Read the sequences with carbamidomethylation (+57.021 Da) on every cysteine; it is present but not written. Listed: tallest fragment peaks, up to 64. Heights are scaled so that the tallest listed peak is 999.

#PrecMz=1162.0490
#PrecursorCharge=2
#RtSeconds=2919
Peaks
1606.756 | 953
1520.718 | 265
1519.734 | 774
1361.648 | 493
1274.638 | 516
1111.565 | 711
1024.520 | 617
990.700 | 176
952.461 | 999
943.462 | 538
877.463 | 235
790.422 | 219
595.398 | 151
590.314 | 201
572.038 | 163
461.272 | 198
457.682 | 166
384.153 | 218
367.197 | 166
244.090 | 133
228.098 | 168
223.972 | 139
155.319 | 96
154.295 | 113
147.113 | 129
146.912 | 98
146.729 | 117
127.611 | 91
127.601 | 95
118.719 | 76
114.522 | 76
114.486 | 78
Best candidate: ASSSSPSLSGTSYSFSSLENTVK (99%)
Monoisotopic mass: 2322.0863 Da
Precursor error: -1.2 ppm
Explained intensity: 74%
Cleavages seen: 12 of 22
Residues whose order the peaks leave open: A1-S5, P6-L8, G10-T11, S17-L18, N20-V22
Explained peaks: 147.113 y1, 228.098 b3-H2O, 461.272 y4, 590.314 y5, 790.422 y7, 877.463 y8, 943.462 y18-H2O++, 952.461 y18++, 1024.520 y9, 1111.565 y10, 1274.638 y11, 1361.648 y12, 1519.734 y14, 1606.756 y15

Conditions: Material from Homo sapiens was analysed. Ions fragmented via HCD.